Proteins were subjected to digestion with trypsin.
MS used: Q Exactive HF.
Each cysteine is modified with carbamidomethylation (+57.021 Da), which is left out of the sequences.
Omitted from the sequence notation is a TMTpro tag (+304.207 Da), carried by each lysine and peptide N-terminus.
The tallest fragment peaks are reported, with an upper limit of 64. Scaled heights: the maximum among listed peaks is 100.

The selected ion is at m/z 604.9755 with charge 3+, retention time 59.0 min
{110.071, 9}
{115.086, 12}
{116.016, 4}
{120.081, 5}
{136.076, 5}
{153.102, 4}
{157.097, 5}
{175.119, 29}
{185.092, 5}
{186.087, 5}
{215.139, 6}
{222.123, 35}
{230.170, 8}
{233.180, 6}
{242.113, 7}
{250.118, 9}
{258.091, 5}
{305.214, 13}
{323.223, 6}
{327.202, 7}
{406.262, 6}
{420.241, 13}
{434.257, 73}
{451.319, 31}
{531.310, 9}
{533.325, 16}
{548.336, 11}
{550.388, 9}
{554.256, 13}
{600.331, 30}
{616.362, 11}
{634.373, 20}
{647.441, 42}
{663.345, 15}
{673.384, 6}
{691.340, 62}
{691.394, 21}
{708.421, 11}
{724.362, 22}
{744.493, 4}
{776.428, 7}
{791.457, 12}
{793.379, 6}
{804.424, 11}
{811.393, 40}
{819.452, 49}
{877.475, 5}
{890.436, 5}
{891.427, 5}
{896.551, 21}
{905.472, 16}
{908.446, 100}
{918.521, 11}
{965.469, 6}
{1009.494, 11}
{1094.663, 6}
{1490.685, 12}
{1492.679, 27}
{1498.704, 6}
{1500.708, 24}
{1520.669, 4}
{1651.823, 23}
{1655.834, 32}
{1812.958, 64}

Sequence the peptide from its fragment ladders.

A neutral mass of 1811.905 Da follows from the precursor at m/z 604.9755 with charge 3+.

y series, read from the C-terminus, beginning at water plus a proton (19.018):
y1 175.119: +156.101 = R
y? 554.256: +379.137 = a stretch of undetermined residues
y? 724.362: +170.106 = a mass that would fit A + V, or G + L/I
y? 811.393: +87.031 = S
y? 908.446: +97.053 = P
y? 1009.494: +101.048 = T
Remainder from the last y ion to MH+: 803.42 = a stretch of undetermined residues

With a proton (1.007) as the starting point, the b ladder from the N-terminus reads:
b1 434.257: +433.250 = E with the terminal +304.21
b2 531.310: +97.053 = P
b3 691.340: +160.030 = C(+57.02)
b4 804.424: +113.084 = L/I
b5 905.472: +101.048 = T

Reading, N- to C-terminus: EPCLTPS[gap 170.106][gap 379.137]R (unresolved stretches are given as masses). I and L are not distinguished.

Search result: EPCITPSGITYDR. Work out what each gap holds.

170.106: GI, 170.106 by calculation
379.137: TYD, 379.138 by calculation
Total: 1811.905 Da calculated, 1811.905 Da from the precursor.

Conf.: 99%
Ion assignments: [(908.446, "y8"), (434.257, "b1"), (691.340, "b3"), (811.393, "y7"), (175.119, "y1"), (724.362, "y6"), (905.472, "b5"), (663.345, "a3"), (305.214, "tag ion"), (554.256, "y4"), (1009.494, "y9"), (804.424, "b4"), (531.310, "b2"), (776.428, "a4"), (242.113, "int. PSG"), (793.379, "y7-H2O"), (406.262, "a1"), (891.427, "y8-NH3"), (136.076, "Imm-Y"), (877.475, "a5"), (890.436, "y8-H2O")]